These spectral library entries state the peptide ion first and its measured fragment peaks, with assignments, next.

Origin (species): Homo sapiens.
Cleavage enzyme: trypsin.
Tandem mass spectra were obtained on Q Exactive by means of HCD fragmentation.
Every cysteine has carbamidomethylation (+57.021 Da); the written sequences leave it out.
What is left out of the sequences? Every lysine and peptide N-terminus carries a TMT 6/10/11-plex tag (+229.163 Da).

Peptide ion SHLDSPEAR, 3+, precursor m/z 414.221
136.076|10000
158.092|1830 (y(1)-NH3)
170.121|4773
173.056|279
173.149|652
175.119|3271 (y(1))
175.156|258
176.160|862
184.118|2489
188.160|242
204.631|190
206.093|648
207.113|313
213.637|2394
219.637|161
227.103|154
227.634|866 (b(2)²⁺)
229.119|187
229.129|511 (y(2)-NH3)
230.170|6104 (tag ion)
235.083|217
236.629|511 (y(4)²⁺)
246.156|2179 (y(2))
247.108|665
248.181|1650
287.171|609
289.208|339 (a(1))
299.192|320
301.114|264
316.219|197
317.203|1666 (b(1))
321.156|754
338.182|996
339.234|2375
341.690|1477 (b(4)²⁺)
351.251|160
367.229|9341
375.198|206 (y(3))
376.276|252
394.276|186
402.648|176
410.271|1125
421.194|168
426.266|1550 (a(2))
431.204|302
436.249|383 (b(2)-H2O)
438.266|4021
448.231|209
449.214|699
454.261|4167 (b(2))
455.226|280 (y(4)-NH3)
466.240|2742
472.251|1129 (y(4))
535.239|177
559.284|1476 (y(5))
567.308|335
581.265|802
601.328|262
611.338|201
638.288|2971
674.309|1365 (y(6))
801.354|648
1109.022|225
1199.353|213
ID confidence: 99%

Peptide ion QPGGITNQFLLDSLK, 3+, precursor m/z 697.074
120.081|4119 (imm. F)
132.077|609
175.119|1348
198.087|705 (int TN-H2O)
199.181|800
216.098|1562 (int TN)
226.082|845
230.170|5112 (tag ion)
233.165|765
243.109|1214 (int NQ)
248.180|1132
263.191|354
308.106|879
327.129|1246
327.711|630
330.234|1366 (a(1))
344.156|1077 (int TNQ)
358.229|8022 (b(1))
361.211|812
366.681|718
376.276|10000 (y(1))
379.143|603
383.226|1471
392.231|1603
440.247|788
449.255|1439
489.360|3005 (y(2))
490.254|1005
492.293|649
504.770|837
512.304|1273 (b(3))
513.282|4441
547.274|756
558.381|359 (y(3)-H2O)
564.303|621
569.325|6177 (b(4))
576.392|7227 (y(3))
578.306|361
586.817|1927
652.324|1925
654.413|2437 (a(5))
661.318|3738
668.337|659
673.409|591 (y(4)-H2O)
682.408|7656 (b(5))
691.419|6948 (y(4))
732.355|2556
765.447|734 (b(6)-H2O)
783.457|3816 (b(6))
786.491|645 (y(5)-H2O)
799.392|2976
800.471|429
804.503|4553 (y(5))
861.402|1913
897.499|2170 (b(7))
912.477|854
915.526|618
917.586|1848 (y(6))
990.440|811
1025.557|3591 (b(8))
1059.458|346
1064.654|522 (y(7))
1160.510|672
1172.627|823 (b(9))
ID confidence: 99%

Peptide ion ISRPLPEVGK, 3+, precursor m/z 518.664
149.045|776
167.055|2223
175.119|783
183.149|635
188.160|336
199.108|985
225.042|318
227.102|1425
227.114|597
230.170|5711 (tag ion)
239.095|947
248.181|316
281.051|848
293.697|800 (b(3)²⁺)
299.062|10000
315.259|963 (a(1))
333.710|1401 (b(4)-NH3²⁺)
341.730|338
343.254|1705 (b(1))
344.976|2723
359.029|1503
367.228|646
376.275|1606 (y(1))
379.733|899 (y(5)²⁺)
384.768|1786
398.765|270 (b(5)²⁺)
415.038|983
429.262|300
430.286|501 (b(2))
433.297|4023 (y(2))
480.312|869
485.816|631
486.317|3696
489.360|518
497.816|1218
500.097|684
511.813|1207 (b(7)²⁺)
530.351|581
532.365|3505 (y(3))
541.366|543
544.366|928
569.361|5071 (b(3)-NH3)
598.864|1706
601.334|595
606.369|350 (y(9)²⁺)
643.400|262 (y(4)-H2O)
661.407|1577 (y(4))
662.913|627
663.412|723
689.917|647
690.417|874
698.430|2915
698.930|8286
751.499|1159
758.460|4341 (y(5))
768.528|323
779.498|1882 (b(5)-NH3)
813.496|286
968.599|969 (y(7))
1005.588|313 (b(7)-NH3)
1022.618|659 (b(7))
1237.729|720
1239.724|2541
1245.735|744
ID confidence: 99%

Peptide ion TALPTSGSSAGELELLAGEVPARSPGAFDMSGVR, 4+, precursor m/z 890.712
175.119|1704 (y(1))
187.071|1182 (int GE)
215.139|634 (int EL-CO)
230.170|1009 (tag ion)
243.134|1873 (int EL)
258.109|1389 (int AGE)
300.155|507 (int GEL)
331.219|582 (b(1))
356.217|653 (int LEL)
357.223|777
371.193|450 (int AGEL)
382.730|639
391.734|678
402.255|2428 (b(2))
411.239|822
420.245|1549
429.251|437
454.755|561
463.761|601
472.765|446
487.343|770 (a(3))
489.266|606
498.272|1332
503.268|519
507.277|737
515.340|10000 (b(3))
533.789|648
542.795|1532
549.282|3972 (y(5))
580.309|893
635.828|518
673.371|501
695.427|517 (b(5)-H2O)
713.441|2493 (b(5))
716.344|483
724.359|1543 (y(14)²⁺)
765.895|470
773.894|2363 (y(15)²⁺)
774.325|596
786.456|690
800.471|1092 (b(6))
838.411|778 (y(16)²⁺)
857.494|1113 (b(7))
866.925|3494 (y(17)²⁺)
899.439|484
902.444|3169 (y(18)²⁺)
926.515|599 (b(8)-H2O)
944.527|1368 (b(8))
958.984|1864 (y(19)²⁺)
1013.550|754 (b(9)-H2O)
1015.528|1543 (y(20)²⁺)
1031.561|901 (b(9))
1036.487|907 (y(10))
1080.048|1414 (y(21)²⁺)
1102.594|937 (b(10))
1123.516|1027 (y(11))
1136.592|929 (y(22)²⁺)
1159.616|722 (b(11))
1184.568|788
1229.623|967 (y(24)²⁺)
1265.641|478
1288.658|1826 (b(12))
1430.687|1118 (y(14)-NH3)
1530.787|471 (b(14))
ID confidence: 99%